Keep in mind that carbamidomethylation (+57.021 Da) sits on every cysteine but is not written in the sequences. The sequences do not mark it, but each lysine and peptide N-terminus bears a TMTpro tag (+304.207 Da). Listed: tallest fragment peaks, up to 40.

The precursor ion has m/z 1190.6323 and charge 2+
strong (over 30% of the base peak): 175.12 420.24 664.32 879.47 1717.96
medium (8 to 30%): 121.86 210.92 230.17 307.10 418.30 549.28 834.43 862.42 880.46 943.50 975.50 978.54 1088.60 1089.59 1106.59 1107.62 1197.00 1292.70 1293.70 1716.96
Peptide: DEDPTLLWQVFGSATGLAR
Match probability: 0.99
Elemental formula: C101[13C]7H167N25[15N]2O33 | From protein: Voltage-dependent calcium channel subunit alpha-2/delta-1 (Cacna2d1, O08532) | Measured neutral mass: 2379.250 Da | Residues whose order the peaks leave open: P4-T5, F11-A18
Peak annotations: b3 (664.32) | b1 (420.24) | y1 (175.12) | y9 (879.47) | b5 (862.42) | y12 isotope (1293.70) | b6 (975.50) | y11-NH3 (1089.59) | y16 (1716.96) | b7 (1088.60) | y12 (1292.70) | b2 (549.28) | y11 (1106.59) | y10 (978.54)

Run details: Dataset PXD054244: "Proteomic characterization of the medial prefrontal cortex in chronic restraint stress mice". The sample material stems from Mus musculus. Sample details: material: medial prefrontal cortex. Proteolysis: trypsin. Measured on Orbitrap Fusion Lumos.